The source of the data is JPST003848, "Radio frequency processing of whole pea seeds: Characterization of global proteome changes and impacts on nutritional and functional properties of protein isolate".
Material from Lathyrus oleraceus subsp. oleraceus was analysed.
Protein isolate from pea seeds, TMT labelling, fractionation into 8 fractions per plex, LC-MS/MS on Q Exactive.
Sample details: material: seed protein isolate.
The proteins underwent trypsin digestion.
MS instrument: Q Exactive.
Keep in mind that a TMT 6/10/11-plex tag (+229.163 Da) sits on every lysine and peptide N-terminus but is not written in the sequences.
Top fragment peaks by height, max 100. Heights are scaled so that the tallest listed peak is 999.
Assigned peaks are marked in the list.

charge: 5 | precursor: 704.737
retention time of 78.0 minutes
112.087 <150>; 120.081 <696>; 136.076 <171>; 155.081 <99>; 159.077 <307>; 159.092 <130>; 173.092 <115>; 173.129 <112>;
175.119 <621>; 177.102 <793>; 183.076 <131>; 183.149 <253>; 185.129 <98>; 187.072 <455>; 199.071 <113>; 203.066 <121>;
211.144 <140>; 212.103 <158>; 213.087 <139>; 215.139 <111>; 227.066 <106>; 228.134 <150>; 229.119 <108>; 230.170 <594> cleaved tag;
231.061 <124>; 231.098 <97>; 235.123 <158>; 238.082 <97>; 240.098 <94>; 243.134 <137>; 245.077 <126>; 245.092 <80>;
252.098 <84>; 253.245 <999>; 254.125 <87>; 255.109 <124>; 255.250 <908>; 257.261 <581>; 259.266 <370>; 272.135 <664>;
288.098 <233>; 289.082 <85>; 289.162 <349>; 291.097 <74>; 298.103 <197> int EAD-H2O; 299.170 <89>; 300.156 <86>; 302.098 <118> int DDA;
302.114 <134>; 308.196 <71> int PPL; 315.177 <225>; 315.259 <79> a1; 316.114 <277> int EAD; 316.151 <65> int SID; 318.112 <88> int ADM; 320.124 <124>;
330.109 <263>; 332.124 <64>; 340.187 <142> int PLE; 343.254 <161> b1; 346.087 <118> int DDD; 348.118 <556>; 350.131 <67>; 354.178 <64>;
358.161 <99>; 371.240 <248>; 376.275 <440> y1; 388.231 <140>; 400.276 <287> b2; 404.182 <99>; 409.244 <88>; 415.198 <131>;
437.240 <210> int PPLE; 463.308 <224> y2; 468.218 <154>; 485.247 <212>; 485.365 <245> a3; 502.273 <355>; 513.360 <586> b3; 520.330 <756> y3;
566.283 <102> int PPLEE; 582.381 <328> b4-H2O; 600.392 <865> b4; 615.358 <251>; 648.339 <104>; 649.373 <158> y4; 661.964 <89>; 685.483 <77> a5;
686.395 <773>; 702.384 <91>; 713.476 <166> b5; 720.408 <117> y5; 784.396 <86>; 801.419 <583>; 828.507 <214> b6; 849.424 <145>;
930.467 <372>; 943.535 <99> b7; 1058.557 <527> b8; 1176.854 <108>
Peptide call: LGLSIDDDATEADADMPPLEEADADAEGSK
P(correct): 90%
Other candidates: none found
Modified residues: only the fixed ones | Backbone bonds with an ion: 13 of 29 | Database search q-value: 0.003 | Species: Pisum sativum | Measured neutral mass: 3518.649 Da | Order not shown by the fragments: A9-D25